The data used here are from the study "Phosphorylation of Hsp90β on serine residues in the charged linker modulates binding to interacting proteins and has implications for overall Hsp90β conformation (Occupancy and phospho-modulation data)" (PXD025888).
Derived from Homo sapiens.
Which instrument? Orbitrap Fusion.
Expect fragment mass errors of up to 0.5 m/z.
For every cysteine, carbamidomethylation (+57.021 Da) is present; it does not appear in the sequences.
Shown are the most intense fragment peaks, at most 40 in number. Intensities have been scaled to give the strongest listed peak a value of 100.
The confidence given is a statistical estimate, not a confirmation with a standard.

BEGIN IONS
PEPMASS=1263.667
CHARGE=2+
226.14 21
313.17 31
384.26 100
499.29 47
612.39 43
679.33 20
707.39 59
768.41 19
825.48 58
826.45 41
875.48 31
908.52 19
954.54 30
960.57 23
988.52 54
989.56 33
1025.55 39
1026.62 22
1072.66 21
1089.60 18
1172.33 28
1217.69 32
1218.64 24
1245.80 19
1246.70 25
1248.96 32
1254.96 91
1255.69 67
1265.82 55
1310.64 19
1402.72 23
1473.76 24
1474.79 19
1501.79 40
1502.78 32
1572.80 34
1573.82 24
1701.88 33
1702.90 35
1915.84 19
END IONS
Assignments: y2 +AK[Label:13C(6)15N(2)] 226.14, y3 +S 313.17, y4 +A 384.26, y5 +D 499.29, y6 +L 612.39, y8 +GV 768.41, y9 +G 825.48, y10 +E 954.54, y11 +A 1025.55, b7 707.39, b9 +PA 875.48, b10 +I 988.52, b11 +T 1089.60, b12 +Q 1217.69, b14 +GQ 1402.72, b15 +V 1501.79, b16 +A 1572.80, b17 +E 1701.88, b19(2+) +GG 908.52, b11-NH3 1072.66, a7 679.33, a10 960.57, a13 1246.70, a15 1473.76, precursor-H2O(2+) 1254.96, b10+i 989.56, y11+i 1026.62, b12+i 1218.64, b15+i 1502.78, b16+i 1573.82, b17+i 1702.90
What it could be:
* SPR[Label:13C(6)15N(4)]PTSAPAITQGQVAEGGVLDASAK[Label:13C(6)15N(2)]	99%
PTMs: a heavy SILAC label on R3 and a heavy SILAC label on K26
Bond coverage: 16 of 25
Taxon: Homo sapiens
Observed mass: 2525.319 Da